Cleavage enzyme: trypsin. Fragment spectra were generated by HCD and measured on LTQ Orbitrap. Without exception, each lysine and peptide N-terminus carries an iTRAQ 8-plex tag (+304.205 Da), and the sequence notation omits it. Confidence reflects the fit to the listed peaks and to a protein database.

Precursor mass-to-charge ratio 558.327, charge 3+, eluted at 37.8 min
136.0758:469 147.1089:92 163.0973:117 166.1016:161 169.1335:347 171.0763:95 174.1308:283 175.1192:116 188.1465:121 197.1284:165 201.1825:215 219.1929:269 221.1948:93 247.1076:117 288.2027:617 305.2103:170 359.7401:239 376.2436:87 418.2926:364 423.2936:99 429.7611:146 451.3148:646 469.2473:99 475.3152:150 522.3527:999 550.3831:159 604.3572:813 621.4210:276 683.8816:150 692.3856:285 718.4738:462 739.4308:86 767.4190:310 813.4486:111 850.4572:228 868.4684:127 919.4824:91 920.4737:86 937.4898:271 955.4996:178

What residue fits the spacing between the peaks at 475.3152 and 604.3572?
With a residue mass of 129.0426, glutamine (Q) with deamidation matches the gap of 129.0420.

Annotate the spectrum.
{"136.0758": "imm Y", "169.1335": "internal PV-28", "197.1284": "internal PV", "305.2103": "tag ion", "359.7401": "y4^2", "418.2926": "b1", "451.3148": "y1", "475.3152": "b2", "522.3527": "y2", "604.3572": "b3", "621.4210": "y3", "718.4738": "y4", "739.4308": "a4", "767.4190": "b4", "850.4572": "b5-18", "868.4684": "b5", "937.4898": "b6-18", "955.4996": "b6"}

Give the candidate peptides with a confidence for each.
LGQ(+0.98)YTSPVAK
Est. probability: 99%

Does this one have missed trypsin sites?
Zero missed sites.

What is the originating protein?
Complement C4 (C4, P01030), residues 689 to 698 (other genes whose proteins hold it: 1).

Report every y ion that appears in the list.
y1, y2, y3 and y4.

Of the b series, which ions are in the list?
b1, b2, b3, b4, b5 and b6.